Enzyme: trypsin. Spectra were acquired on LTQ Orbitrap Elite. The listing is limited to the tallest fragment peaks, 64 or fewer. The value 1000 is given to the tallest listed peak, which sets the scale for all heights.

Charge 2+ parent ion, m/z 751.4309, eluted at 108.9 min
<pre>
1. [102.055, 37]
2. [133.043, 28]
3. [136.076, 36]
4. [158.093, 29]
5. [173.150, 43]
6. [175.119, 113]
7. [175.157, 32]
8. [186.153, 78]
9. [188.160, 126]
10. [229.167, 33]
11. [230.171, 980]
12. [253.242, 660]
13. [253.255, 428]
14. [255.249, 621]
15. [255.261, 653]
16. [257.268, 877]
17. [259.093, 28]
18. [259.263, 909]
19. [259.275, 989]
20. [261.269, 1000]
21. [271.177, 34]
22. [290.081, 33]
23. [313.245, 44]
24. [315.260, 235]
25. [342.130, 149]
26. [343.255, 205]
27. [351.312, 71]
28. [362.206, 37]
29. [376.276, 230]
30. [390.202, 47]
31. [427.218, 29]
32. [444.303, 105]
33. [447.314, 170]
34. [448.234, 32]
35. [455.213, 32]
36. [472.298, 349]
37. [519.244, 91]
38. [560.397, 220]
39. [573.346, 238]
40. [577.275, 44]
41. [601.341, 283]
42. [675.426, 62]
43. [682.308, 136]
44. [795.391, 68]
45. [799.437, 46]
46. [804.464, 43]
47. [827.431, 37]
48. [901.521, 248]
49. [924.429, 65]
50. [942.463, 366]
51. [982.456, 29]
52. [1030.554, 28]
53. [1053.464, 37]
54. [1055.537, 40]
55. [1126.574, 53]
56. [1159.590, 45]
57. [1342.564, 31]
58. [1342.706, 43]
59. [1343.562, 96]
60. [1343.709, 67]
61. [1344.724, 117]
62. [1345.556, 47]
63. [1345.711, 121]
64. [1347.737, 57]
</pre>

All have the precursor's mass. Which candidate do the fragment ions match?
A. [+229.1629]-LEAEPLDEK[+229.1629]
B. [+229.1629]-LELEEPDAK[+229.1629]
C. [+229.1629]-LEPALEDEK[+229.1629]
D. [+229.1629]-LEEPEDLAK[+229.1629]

D - [+229.1629]-LEEPEDLAK[+229.1629].

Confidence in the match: 99%
Fragment annotation: 376.28: y1 | 447.31: y2 | 560.40: y3 | 675.43: y4 | 804.46: y5 | 901.52: y6 | 1030.55: y7 | 1159.59: y8 | 343.26: b1 | 472.30: b2 | 601.34: b3 | 827.43: b5 | 942.46: b6 | 1055.54: b7 | 1126.57: b8 | 315.26: a1 | 444.30: a2 | 573.35: a3 | 799.44: a5 | 342.13: int(PED) | 455.21: int(PEDL) | 102.06: immonium E | 230.17: cleaved tag
Likely interfering peptide: [+229.1629]-C[+57.0215]EYLEEC[+57.0215]LR, charge 2, m/z 750.86; its peaks: 175.12: y1 | 448.23: y3 | 519.24: b2 | 577.28: y4 | 682.31: b3 | 795.39: b4 | 924.43: b5